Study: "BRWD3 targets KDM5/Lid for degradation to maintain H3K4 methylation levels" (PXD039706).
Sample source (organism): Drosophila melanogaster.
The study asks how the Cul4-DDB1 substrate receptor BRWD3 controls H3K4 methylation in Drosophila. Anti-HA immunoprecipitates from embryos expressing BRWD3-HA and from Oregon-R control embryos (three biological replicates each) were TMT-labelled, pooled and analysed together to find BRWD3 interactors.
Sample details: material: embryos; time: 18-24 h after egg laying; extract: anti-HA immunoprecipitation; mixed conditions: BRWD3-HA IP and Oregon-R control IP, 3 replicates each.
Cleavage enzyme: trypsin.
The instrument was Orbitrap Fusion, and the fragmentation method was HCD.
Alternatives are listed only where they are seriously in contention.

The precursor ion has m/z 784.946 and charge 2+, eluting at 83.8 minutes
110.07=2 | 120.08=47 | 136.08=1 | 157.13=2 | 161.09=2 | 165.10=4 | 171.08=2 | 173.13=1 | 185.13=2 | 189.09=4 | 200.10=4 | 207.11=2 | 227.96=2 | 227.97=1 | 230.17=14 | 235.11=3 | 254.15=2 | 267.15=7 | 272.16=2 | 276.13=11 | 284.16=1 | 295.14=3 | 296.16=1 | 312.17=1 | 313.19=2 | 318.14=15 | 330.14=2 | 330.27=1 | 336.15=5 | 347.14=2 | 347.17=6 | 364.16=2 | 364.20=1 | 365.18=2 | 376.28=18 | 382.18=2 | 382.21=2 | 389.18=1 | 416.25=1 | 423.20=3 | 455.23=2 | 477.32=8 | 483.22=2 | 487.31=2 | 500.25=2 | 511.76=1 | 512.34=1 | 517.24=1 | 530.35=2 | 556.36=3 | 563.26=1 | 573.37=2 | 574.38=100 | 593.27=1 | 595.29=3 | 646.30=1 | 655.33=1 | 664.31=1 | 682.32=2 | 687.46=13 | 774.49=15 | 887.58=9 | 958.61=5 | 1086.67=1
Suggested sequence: TSFFQALSIPTK[+229.1629] - 99%
Monoisotopic mass: 1567.8813 Da
Explained intensity: 87%
Bond coverage: 10 of 11
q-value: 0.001
From protein: Large ribosomal subunit protein uL10 (RpLP0, P19889)
Position in protein: 135-146
Organism: Drosophila melanogaster
Observed mass: 1567.877 Da
Interpreted peaks: 120.08 is imm(F); 157.13 is internal-AL-CO; 161.09 is a2+; 171.08 is b2-H2O+; 185.13 is internal-AL; 189.09 is b2+; 200.10 is internal-QA; 207.11 is internal-SF-CO; 230.17 is tag ion; 235.11 is internal-SF; 254.15 is internal-ALS-H2O; 267.15 is internal-FF-CO; 272.16 is internal-ALS; 276.13 is internal-FQ; 295.14 is internal-FF; 313.19 is internal-QAL; 318.14 is b3-H2O+; 336.15 is b3+; 347.17 is internal-FQA; 364.16 is internal-SFF-H2O; 376.28 is y1+; 382.18 is internal-SFF; 423.20 is internal-FFQ; 455.23 is a4+; 477.32 is y2+; 483.22 is b4+; 556.36 is y3-H2O+; 574.38 is y3+; 593.27 is b5-H2O+; 664.31 is b6-H2O+; 682.32 is b6+; 687.46 is y4+; 774.49 is y5+; 887.58 is y6+; 958.61 is y7+; 1086.67 is y8+